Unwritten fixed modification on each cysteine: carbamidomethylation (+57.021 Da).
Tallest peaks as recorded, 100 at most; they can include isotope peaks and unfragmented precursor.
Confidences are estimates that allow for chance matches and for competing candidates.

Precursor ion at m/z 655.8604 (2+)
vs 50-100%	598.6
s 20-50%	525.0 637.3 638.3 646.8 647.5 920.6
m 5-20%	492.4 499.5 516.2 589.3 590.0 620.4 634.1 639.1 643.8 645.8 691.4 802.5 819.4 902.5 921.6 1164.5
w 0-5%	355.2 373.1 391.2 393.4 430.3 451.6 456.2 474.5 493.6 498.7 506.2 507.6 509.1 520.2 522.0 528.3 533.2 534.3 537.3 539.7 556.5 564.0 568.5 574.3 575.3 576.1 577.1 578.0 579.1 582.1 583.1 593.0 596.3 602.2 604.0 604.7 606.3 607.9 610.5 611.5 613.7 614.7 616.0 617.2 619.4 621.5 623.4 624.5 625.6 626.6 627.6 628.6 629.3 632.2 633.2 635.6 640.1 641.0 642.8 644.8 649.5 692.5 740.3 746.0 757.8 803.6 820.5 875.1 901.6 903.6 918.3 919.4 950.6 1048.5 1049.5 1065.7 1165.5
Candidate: DFKTQANLFVK, 99%
Modifications: none | Molecular formula: C61H95N15O17 | Calculated monoisotopic mass: 1309.7030 Da | Precursor error: +2.4 ppm | Source protein: Titin (Ttn, A2ASS6) | Location: 14060-14070 | Order not shown by the fragments: Q5-L8, F9-V10
Peak labels:
598.6  y10++
646.8  parent-H2O++
920.6  y8
525.0  y9++
921.6  y8 M+1
620.4  y5 or b5
819.4  y7
589.3  y10-H2O++
691.4  y6 or b6
902.5  y8-H2O
802.5  y7-NH3
492.4  b4
1164.5  b10
820.5  y7 M+1
391.2  b3
1165.5  b10 M+1
393.4  y3
803.6  y7-NH3 M+1

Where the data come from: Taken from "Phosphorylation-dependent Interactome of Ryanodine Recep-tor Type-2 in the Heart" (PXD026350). Species: Mus musculus. The study maps proteins that bind the cardiac ryanodine receptor RyR2 in mouse ventricles and asks how phosphorylation at serine 2814 changes these interactions. Wild-type ventricular lysates were pulled down with anti-RyR2 antibody, IgG isotype control or beads only. Parallel anti-RyR2 pull-downs were done from wild-type, S2814A (non-phosphorylatable) and S2814D (phosphomimetic) knock-in mice. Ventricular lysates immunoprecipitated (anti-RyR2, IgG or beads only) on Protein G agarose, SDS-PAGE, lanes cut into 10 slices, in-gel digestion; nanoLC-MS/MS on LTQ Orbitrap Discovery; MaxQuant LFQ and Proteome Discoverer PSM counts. The sample: material: heart ventricle lysate; treatment: IgG isotype control antibody. Proteins were cut into peptides with trypsin. Recorded with CID fragmentation (instrument: LTQ Orbitrap Discovery). Fragment m/z values are accurate only to about 0.5.